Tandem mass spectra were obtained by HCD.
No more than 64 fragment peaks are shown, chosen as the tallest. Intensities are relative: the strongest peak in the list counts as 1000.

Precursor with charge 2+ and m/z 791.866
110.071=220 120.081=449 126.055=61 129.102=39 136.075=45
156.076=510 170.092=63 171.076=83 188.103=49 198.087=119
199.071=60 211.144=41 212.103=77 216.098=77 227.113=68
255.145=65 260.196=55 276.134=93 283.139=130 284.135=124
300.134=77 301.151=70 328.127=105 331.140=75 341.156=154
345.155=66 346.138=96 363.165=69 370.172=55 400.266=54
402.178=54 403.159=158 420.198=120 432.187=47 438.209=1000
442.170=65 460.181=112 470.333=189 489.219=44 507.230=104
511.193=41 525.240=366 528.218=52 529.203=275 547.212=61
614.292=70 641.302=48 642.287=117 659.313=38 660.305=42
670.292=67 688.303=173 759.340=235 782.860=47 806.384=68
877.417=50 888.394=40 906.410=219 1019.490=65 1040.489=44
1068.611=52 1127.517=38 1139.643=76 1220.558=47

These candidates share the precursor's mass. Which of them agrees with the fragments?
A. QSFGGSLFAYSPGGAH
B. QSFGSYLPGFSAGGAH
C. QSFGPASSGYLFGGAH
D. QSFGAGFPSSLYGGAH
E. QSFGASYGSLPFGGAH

Pick A, QSFGGSLFAYSPGGAH. The b and y ions that match come to 13 for A, 9 for B, 7 for C, 7 for D and 7 for E.

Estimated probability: 0.99
Ion assignments:
y1 156.076
y2 227.113
y3 284.135
y4 341.156
y5 438.209
y6 525.240
y7 688.303
y8 759.340
y9 906.410
y10 1019.490
y13 1220.558
b2 216.098
b3 363.165
y6-H2O 507.230
y7-H2O 670.292
y9-H2O 888.394
b2-H2O 198.087
b2-NH3 199.071
b3-H2O 345.155
b3-NH3 346.138
b4-H2O 402.178
b4-NH3 403.159
b5-NH3 460.181
b6-NH3 547.212
b7-H2O 659.313
b8-H2O 806.384
b9-H2O 877.417
b10-H2O 1040.489
b11-H2O 1127.517
a2 188.103
precursor-H2O(2+) 782.860
internal PGG 212.103
internal PGGA 283.139
H immonium 110.071
F immonium 120.081
Y immonium 136.075